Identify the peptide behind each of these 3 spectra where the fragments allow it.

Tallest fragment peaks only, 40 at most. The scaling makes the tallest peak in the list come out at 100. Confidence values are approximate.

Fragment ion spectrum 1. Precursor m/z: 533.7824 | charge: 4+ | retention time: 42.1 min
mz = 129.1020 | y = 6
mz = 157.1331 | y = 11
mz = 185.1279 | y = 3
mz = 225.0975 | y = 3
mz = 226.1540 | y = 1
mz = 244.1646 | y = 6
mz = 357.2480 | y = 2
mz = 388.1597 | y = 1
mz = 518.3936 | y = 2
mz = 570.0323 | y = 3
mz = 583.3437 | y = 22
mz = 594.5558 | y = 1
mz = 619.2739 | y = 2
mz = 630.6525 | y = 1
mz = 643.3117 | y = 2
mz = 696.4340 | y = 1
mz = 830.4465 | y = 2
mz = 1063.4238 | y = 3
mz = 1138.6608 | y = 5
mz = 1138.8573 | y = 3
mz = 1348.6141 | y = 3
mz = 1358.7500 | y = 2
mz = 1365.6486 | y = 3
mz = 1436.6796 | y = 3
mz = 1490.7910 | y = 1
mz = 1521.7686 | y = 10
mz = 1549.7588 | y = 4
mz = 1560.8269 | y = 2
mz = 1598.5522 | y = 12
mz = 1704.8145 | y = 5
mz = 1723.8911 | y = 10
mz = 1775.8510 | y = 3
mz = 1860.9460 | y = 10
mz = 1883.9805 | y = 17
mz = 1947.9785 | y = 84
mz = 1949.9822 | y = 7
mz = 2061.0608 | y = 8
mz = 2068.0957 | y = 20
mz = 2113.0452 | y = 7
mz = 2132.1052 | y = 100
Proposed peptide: AISHYAMMKKM[+15.9949]QLPELPK
Assignment confidence: low, 45%
Next best: AISHYAMM[+15.9949]KKMQLPELPK (low, 45%); AISHYAM[+15.9949]MKKMQLPELPK (very low, 5%)
The doubt is over which residue is modified.
Protein: Tyrosine-protein kinase (JAK1, A0ABI0P1V8)
Peak identities for the first candidate: 129.10 (y1-H2O), 157.13 (a2), 185.13 (b2), 225.10 (int(SH)), 226.15 (y2-H2O), 244.16 (y2), 357.25 (y3), 388.16 (int(SHY)), 583.34 (y5), 643.31 (b6), 1358.75 (y11), 1436.68 (b12), 1521.77 (a13), 1549.76 (b13), 1560.83 (y13), 1723.89 (y14), 1775.85 (b15), 1860.95 (y15), 1883.98 (y16-CH4SO), 1947.98 (y16), 2061.06 (y17), 2132.11 (precursor)

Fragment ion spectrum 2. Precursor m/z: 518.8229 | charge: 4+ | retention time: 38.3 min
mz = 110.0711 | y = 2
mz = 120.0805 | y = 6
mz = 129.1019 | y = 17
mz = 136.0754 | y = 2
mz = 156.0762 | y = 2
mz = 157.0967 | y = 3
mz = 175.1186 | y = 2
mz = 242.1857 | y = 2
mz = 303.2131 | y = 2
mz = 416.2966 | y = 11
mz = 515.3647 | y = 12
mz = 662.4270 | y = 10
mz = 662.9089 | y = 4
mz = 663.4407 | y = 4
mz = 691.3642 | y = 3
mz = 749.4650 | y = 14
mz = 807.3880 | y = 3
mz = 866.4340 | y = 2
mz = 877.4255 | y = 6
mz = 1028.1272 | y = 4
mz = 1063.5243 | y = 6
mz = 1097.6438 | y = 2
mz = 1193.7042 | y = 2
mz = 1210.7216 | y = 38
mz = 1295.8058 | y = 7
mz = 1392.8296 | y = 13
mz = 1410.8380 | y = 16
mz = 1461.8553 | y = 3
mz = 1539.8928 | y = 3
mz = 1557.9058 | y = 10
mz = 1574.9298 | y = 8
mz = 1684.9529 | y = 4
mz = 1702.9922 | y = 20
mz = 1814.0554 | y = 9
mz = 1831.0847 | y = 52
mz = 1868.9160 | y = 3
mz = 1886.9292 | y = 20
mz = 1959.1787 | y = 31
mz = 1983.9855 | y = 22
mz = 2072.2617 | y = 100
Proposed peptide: LKKQILRTDNISFVLKR
Assignment confidence: very high, 99%
Calculated mass: 2071.2630 Da
Protein: Tyrosine-protein kinase (JAK1, A0ABI0P1V8)
Residues the ladder does not order: L6-N10
Peak identities: 120.08 (F immonium), 175.12 (y1), 242.19 (b2), 303.21 (y2), 416.30 (y3), 515.36 (y4), 662.43 (y5), 749.47 (y6), 1193.70 (b10-NH3), 1210.72 (b10), 1392.83 (b12-H2O), 1410.84 (b12), 1461.86 (y12), 1539.89 (b13-H2O), 1557.91 (b13), 1574.93 (y13), 1702.99 (y14), 1814.06 (y15-NH3), 1831.08 (y15), 1959.18 (y16), 2072.26 (precursor)

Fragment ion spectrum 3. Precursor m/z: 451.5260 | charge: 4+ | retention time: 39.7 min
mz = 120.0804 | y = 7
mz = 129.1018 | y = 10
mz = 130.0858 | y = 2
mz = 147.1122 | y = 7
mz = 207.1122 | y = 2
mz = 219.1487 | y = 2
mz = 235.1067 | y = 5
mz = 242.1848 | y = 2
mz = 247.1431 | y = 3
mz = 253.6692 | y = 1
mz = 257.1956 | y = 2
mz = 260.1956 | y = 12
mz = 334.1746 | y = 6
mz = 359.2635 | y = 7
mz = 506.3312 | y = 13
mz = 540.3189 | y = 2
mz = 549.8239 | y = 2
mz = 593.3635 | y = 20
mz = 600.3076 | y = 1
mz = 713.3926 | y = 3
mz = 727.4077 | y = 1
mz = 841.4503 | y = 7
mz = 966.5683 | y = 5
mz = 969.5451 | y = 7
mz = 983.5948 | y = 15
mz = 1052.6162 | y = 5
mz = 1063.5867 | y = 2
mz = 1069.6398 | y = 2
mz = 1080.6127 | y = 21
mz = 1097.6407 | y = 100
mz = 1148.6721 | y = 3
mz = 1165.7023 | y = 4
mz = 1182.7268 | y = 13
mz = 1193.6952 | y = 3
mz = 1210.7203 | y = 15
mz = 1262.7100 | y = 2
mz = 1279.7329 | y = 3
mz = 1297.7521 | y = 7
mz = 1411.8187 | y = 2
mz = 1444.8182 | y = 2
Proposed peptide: KKQILRTDNISFVLK
Assignment confidence: very high, 99%
Calculated mass: 1802.0778 Da
Protein: Tyrosine-protein kinase (JAK1, A0ABI0P1V8)
Residues the ladder does not order: Q3-D8
Peak identities: 120.08 (F immonium), 129.10 (b2^2), 130.09 (y1-NH3), 147.11 (y1), 207.11 (int(SF-CO)), 219.15 (int(FV-CO)), 235.11 (int(SF)), 242.18 (y2-H2O), 247.14 (int(FV)), 253.67 (y4^2), 257.20 (b2), 260.20 (y2), 334.17 (int(SFV)), 359.26 (y3), 506.33 (y4), 540.32 (b9-H2O^2), 593.36 (y5), 966.57 (b8-NH3), 983.59 (b8), 1069.64 (a9), 1080.61 (b9-NH3), 1097.64 (b9), 1182.73 (a10), 1193.70 (b10-NH3), 1210.72 (b10), 1279.73 (b11-H2O), 1297.75 (b11), 1444.82 (b12)

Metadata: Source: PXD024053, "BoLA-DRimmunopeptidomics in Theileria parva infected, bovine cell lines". Source organism: Bos taurus. The workflow contained no protease digestion step.